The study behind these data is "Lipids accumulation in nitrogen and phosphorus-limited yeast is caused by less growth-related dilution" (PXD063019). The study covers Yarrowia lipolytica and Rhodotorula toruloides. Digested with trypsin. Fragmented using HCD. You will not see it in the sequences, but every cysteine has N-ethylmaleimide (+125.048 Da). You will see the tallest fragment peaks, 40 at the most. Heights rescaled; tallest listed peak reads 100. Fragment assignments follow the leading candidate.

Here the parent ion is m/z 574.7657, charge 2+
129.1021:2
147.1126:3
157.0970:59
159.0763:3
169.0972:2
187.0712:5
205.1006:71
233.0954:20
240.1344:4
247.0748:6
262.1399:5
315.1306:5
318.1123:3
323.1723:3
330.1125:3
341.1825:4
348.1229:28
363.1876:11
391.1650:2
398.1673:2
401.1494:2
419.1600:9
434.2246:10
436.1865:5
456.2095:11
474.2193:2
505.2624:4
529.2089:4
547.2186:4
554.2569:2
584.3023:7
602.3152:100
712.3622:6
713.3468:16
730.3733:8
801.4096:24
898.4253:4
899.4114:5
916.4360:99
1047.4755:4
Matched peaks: {"129.1021": "y1-H2O", "147.1126": "y1", "159.0763": "internal DA-CO", "169.0972": "internal PA", "187.0712": "internal DA", "205.1006": "a2", "233.0954": "b2", "240.1344": "internal PAA", "247.0748": "internal MD", "262.1399": "y2", "315.1306": "internal DAQ", "318.1123": "internal MDA", "330.1125": "b3-H2O", "341.1825": "internal PAAT", "348.1229": "b3", "363.1876": "y3", "391.1650": "a4", "401.1494": "b4-H2O", "419.1600": "b4", "434.2246": "y4", "456.2095": "internal PAATD", "505.2624": "y5", "529.2089": "b5-H2O", "547.2186": "b5", "584.3023": "y6-H2O", "602.3152": "y6", "712.3622": "y7-H2O", "713.3468": "y7-NH3", "730.3733": "y7", "801.4096": "y8", "898.4253": "y9-H2O", "899.4114": "y9-NH3", "916.4360": "y9", "1047.4755": "y10"}
Interpretation: TMDAQPAATDK (prob. 99%)
Calculated monoisotopic mass: 1147.5179 Da; Explained intensity: 87%; Bonds covered: 10 of 10; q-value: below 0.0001; Precursor neutral mass: 1147.517 Da; Peptide ends: one end was not made by the enzyme